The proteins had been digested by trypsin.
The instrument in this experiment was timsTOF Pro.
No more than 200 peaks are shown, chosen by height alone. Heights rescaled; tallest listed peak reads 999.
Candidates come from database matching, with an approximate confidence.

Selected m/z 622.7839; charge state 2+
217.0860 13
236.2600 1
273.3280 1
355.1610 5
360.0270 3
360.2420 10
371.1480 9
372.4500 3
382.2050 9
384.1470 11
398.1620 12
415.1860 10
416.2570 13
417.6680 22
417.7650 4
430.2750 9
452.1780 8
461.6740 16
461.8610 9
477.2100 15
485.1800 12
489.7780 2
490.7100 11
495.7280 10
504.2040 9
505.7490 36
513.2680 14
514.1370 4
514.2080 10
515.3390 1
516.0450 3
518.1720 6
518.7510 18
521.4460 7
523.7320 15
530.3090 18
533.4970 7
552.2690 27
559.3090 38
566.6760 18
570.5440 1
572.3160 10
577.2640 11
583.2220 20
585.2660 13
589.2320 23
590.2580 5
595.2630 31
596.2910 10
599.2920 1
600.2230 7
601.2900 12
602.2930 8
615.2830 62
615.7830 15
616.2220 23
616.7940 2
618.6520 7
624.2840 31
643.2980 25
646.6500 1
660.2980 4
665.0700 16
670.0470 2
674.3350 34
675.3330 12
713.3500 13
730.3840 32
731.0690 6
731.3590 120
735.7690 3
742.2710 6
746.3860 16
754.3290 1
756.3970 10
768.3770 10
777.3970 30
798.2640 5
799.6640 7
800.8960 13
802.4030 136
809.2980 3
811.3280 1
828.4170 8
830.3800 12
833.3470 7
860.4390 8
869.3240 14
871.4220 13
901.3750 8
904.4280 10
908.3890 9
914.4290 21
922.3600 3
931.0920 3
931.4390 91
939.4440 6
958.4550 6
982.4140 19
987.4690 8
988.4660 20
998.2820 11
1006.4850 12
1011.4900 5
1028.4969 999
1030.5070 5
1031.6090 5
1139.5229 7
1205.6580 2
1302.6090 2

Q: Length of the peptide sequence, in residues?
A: 12 residues in total.

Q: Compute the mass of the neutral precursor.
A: 1243.553 Da; that is (m/z − 1.00728) times 2.

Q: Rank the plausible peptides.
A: SEPEAGDEAAIR (almost certain)

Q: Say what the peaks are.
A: [(217.0860, "b2"), (430.2750, "y4"), (505.7490, "y10-H2O++"), (514.2080, "b5"), (559.3090, "y5"), (674.3350, "y6"), (675.3330, "y6 isotope"), (713.3500, "y7-H2O"), (731.3590, "y7"), (802.4030, "y8"), (914.4290, "y9-NH3"), (931.4390, "y9"), (1028.4969, "y10"), (1139.5229, "y11-H2O")]

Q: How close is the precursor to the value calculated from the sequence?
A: With a calculated m/z of 622.7913, the error comes to -11.9 ppm.

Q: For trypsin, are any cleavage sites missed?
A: No.